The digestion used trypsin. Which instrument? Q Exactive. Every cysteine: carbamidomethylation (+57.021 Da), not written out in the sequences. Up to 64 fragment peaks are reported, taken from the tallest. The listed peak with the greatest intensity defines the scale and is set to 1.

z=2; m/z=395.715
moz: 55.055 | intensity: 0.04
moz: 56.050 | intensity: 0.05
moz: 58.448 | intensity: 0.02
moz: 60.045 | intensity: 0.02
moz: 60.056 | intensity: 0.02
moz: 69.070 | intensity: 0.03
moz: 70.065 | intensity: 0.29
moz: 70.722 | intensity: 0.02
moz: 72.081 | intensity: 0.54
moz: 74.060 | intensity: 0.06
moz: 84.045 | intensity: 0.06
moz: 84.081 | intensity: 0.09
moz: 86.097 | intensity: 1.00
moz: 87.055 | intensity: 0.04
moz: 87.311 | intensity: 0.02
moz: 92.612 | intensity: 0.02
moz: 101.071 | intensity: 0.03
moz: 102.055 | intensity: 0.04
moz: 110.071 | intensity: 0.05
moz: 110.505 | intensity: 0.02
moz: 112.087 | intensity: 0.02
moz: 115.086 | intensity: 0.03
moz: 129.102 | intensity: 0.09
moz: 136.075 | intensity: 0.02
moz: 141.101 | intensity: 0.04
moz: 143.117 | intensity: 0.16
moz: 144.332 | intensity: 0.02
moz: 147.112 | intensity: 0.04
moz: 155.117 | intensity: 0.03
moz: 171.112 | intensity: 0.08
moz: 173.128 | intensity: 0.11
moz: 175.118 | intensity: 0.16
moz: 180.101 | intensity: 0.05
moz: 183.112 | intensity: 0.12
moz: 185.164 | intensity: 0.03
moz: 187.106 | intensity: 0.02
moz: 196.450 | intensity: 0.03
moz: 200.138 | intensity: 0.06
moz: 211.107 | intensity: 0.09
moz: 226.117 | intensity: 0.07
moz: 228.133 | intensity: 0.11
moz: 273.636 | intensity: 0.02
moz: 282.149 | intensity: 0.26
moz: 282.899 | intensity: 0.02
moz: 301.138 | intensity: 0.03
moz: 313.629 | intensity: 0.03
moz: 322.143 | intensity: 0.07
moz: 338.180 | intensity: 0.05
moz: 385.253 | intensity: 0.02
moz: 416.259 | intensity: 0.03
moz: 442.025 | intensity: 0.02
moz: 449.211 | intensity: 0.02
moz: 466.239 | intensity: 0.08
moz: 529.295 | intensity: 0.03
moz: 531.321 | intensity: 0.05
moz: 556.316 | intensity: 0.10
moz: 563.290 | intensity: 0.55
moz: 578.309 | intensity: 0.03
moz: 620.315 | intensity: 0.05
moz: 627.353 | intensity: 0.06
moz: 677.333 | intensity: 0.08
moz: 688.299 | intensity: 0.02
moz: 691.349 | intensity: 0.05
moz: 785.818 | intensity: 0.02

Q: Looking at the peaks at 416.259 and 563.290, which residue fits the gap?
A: The gap amounts to 147.031; the matching residue is methionine (M) with oxidation at residue mass 147.035.

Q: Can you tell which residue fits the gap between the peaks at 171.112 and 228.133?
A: The spacing comes out at 57.021. That corresponds to glycine (G), residue mass 57.021.

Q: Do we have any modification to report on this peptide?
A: Affirmative: oxidation on M4.

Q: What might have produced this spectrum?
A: VAGM(ox)LQR
Match confidence: highly likely, 95%
Alternative assignments: none close

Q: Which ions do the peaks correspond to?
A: y1+ +R 175.118 | y3+ +LQ 416.259 | y4+ +M(ox) 563.290 | y4++ 282.149 | y5+ +G 620.315 | y6+ +A 691.349 | b2+ +VA 171.112 | b3+ +G 228.133 | y4-NH3++ 273.636 | y5-CH4SO+ 556.316 | y6-CH4SO+ 627.353 | a2+ 143.117 | a3+ 200.138 | immonium V 72.081 | immonium Q-NH3 84.045 | immonium L/I 86.097 | immonium Q 101.071 | immonium R-NH3 112.087

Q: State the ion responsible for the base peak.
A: That peak, m/z 86.097, is immonium L/I: the immonium ion of leucine or isoleucine.

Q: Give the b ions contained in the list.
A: b2 and b3.